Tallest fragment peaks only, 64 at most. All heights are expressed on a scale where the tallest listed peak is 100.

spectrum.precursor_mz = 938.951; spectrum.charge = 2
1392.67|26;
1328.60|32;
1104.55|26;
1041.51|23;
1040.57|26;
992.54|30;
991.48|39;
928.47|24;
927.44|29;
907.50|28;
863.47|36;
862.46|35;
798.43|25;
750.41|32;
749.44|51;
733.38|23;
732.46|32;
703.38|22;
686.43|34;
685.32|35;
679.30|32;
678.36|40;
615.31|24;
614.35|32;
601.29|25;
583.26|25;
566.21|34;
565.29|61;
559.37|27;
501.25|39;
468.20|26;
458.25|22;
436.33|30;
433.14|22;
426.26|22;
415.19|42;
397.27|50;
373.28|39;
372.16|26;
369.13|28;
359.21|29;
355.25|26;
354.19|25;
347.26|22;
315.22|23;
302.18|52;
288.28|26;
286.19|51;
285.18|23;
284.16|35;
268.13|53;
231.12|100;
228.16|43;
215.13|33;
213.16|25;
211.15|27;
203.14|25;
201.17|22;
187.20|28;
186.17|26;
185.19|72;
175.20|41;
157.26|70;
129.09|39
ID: ALTEAN[Deamidated]GDIELAIENM[Oxidation]R (fairly high)
PTMs: deamidation on N6 and oxidation on M16 | Chemical formula: C77H129N21O31S | Calculated mass: 1875.8884 Da | Neutral mass: 1875.887 Da
Annotation: 185.19: b2, 157.26: a2, 565.29: y4, 268.13: b3-H2O, 286.19: b3, 749.44: y6, 397.27: b4-H2O, 415.19: b4, 175.20: y1, 678.36: y5, 991.48: y8, 862.46: y7, 750.41: y6 13C, 436.33: y3, 992.54: y8 13C, 1104.55: y9, 468.20: b5-H2O, 601.29: b6, 583.26: b6-H2O, 458.25: a5

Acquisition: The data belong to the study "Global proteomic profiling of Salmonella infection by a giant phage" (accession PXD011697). organism=Salmonella phage SPN3US. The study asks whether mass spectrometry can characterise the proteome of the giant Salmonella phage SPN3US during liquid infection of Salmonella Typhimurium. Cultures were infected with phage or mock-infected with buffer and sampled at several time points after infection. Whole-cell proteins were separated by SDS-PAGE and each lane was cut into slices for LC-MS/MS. Recorded for this sample: material: cells; medium: M9CA medium with glucose. Proteolysis was carried out with trypsin. The measurements were made on Orbitrap Fusion Lumos. Fragments were measured at unit resolution, so match them within 0.5 m/z.